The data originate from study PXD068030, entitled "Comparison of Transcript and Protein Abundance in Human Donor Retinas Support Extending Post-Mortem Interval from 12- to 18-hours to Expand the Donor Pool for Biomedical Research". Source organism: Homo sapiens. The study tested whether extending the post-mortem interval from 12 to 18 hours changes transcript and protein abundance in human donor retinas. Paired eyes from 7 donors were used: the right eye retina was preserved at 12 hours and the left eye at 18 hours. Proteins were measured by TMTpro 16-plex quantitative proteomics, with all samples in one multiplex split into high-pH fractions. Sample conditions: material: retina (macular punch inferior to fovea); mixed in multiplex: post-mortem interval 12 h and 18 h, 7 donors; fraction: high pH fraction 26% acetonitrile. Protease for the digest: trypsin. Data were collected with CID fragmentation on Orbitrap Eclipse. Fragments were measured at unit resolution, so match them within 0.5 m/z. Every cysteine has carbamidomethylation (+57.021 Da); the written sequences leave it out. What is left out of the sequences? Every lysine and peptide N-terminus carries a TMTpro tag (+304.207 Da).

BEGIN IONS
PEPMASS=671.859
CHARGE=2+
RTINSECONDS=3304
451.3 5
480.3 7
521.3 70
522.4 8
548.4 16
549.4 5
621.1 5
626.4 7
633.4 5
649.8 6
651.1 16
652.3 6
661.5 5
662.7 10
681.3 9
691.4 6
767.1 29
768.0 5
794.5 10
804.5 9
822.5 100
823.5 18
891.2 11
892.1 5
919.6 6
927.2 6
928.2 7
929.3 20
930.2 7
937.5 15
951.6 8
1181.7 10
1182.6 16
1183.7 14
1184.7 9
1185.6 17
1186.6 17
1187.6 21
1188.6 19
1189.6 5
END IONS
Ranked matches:
  TN(+0.98)GILFCGR (confident, 99%)
Mods: deamidation on N2 | Elemental formula: C52[13C]7H96N14[15N]2O17S | Monoisotopic mass: 1341.7036 Da | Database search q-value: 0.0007 | Protein's organism: Homo sapiens
Ion assignments:
mz,ion
521.3,b2
522.4,b2 isotope
662.7,precursor-H2O 2+
691.4,b4
804.5,b5
822.5,y7
823.5,y7 isotope
937.5,y8
951.6,b6